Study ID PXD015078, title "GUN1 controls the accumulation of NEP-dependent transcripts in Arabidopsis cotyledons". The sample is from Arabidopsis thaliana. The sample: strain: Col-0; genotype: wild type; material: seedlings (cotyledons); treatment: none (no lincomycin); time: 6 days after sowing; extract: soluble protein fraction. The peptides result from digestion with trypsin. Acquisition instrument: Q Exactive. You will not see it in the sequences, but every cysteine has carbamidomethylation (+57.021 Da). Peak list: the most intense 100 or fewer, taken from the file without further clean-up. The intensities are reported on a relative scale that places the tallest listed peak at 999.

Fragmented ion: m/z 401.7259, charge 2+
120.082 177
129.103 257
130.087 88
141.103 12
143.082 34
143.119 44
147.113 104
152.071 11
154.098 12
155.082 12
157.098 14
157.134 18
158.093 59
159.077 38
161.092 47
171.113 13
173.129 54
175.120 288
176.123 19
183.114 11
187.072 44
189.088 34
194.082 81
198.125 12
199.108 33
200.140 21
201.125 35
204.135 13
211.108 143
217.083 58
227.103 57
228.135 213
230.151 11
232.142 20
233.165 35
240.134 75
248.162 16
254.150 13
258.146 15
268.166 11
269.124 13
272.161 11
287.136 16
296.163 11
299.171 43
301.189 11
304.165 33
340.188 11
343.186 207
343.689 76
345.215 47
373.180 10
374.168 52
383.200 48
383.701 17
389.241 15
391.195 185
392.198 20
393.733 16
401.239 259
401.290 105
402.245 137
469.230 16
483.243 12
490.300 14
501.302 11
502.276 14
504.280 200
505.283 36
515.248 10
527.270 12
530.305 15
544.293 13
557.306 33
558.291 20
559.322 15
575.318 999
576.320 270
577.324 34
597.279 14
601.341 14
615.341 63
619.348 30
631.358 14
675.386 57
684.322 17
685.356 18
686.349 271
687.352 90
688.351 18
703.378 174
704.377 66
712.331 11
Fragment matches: {"158.093": "y1-NH3", "173.129": "internal LS-CO", "175.120": "y1", "176.123": "y1 iso1", "183.114": "internal LS-H2O", "189.088": "internal SE-CO", "200.140": "a2", "201.125": "internal LS", "211.108": "b2-NH3", "217.083": "internal SE", "228.135": "b2", "254.150": "internal ALS-H2O", "272.161": "internal ALS", "287.136": "y2-NH3", "299.171": "b3", "304.165": "y2", "343.186": "y6-H2O 2+", "343.689": "y6-H2O 2+ iso1", "374.168": "y3-NH3", "391.195": "y3", "392.198": "y3 iso1", "504.280": "y4", "505.283": "y4 iso1", "557.306": "y5-H2O", "558.291": "y5-NH3", "575.318": "y5", "576.320": "y5 iso1", "577.324": "y5 iso2", "686.349": "y6-NH3", "687.352": "y6-NH3 iso1", "688.351": "y6-NH3 iso2", "703.378": "y6", "704.377": "y6 iso1"}
Ranking:
  VQALSER 0.99
Theoretical neutral mass: 801.4345 Da | Error: +3.5 ppm | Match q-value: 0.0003 | Precursor neutral mass: 801.437 Da